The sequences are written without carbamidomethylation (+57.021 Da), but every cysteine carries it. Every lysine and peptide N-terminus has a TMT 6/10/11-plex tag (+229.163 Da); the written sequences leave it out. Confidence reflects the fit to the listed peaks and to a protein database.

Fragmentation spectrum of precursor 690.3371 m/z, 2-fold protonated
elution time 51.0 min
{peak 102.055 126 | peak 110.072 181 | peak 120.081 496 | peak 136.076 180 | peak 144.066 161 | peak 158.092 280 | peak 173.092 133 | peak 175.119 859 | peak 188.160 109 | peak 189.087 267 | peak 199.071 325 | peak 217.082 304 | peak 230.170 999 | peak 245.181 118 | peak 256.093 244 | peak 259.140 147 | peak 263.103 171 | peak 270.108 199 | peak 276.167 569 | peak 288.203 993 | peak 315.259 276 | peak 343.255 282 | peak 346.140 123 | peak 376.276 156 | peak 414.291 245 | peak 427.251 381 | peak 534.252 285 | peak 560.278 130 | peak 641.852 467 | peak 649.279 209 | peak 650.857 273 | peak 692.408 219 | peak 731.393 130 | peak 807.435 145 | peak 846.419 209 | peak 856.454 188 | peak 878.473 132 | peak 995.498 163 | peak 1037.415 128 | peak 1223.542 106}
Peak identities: 175.119 -> y1, 276.167 -> y2, 534.252 -> y4, 649.279 -> y5, 1037.415 -> y8, 343.255 -> b1, 414.291 -> b2, 731.393 -> b4, 846.419 -> b5, 158.092 -> y1-NH3, 259.140 -> y2-NH3, 315.259 -> a1, 102.055 -> E immonium, 230.170 -> intact tag
Top candidate: IAW[+15.9949]DDEETR - 75%

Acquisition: The origin of the sample is Mus musculus. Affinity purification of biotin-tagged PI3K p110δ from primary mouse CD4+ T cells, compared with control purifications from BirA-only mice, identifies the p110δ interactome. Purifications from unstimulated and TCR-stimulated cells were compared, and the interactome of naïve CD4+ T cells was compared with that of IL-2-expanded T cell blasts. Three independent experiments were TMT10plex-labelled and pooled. Experimental condition: material: CD4+ T cell blasts; extract: streptavidin affinity purification; mixed: p110δ-AviTag vs control pull-down, unstimulated vs TCR-stimulated. Protease for the digest: trypsin. Fragmentation by HCD; spectra measured on Q Exactive Plus.